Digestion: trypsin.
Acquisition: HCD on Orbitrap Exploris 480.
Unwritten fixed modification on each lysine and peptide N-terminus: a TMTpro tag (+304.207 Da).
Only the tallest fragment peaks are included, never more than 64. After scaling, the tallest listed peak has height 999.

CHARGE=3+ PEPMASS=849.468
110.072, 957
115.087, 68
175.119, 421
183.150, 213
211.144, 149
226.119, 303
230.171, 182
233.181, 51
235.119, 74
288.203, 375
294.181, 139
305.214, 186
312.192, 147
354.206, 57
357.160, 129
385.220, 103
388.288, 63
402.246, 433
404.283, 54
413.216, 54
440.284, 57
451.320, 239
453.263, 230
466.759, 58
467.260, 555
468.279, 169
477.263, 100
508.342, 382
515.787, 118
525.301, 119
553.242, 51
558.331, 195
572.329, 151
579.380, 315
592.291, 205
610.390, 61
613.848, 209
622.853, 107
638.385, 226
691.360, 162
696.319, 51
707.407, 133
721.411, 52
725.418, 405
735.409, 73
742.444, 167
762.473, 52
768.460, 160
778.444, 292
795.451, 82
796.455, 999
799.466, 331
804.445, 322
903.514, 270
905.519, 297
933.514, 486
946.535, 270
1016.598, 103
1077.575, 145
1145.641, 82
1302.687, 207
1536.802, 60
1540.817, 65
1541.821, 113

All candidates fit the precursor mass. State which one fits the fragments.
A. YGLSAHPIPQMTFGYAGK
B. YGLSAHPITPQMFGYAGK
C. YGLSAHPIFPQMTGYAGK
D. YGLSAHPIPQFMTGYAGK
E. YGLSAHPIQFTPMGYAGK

Answer: B (YGLSAHPITPQMFGYAGK).

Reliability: almost certain
Fragment ions:
- Imm-H, 110.072
- internal PI-CO, 183.150
- internal PI, 211.144
- internal PQ, 226.119
- internal HP, 235.119
- internal PIT-H2O, 294.181
- cleaved tag, 305.214
- internal PIT, 312.192
- internal PQM, 357.160
- a1+, 440.284
- y1+, 451.320
- b6++, 467.260
- b1+, 468.279
- y2+, 508.342
- b7++, 515.787
- b2+, 525.301
- b8++, 572.329
- y3+, 579.380
- a3+, 610.390
- b9-H2O++, 613.848
- b9++, 622.853
- b3+, 638.385
- b4-H2O+, 707.407
- b4+, 725.418
- b11++, 735.409
- y4+, 742.444
- a5+, 768.460
- b5-H2O+, 778.444
- b5+, 796.455
- y5+, 799.466
- a6+, 905.519
- b6+, 933.514
- y6+, 946.535
- y7+, 1077.575
- y9+, 1302.687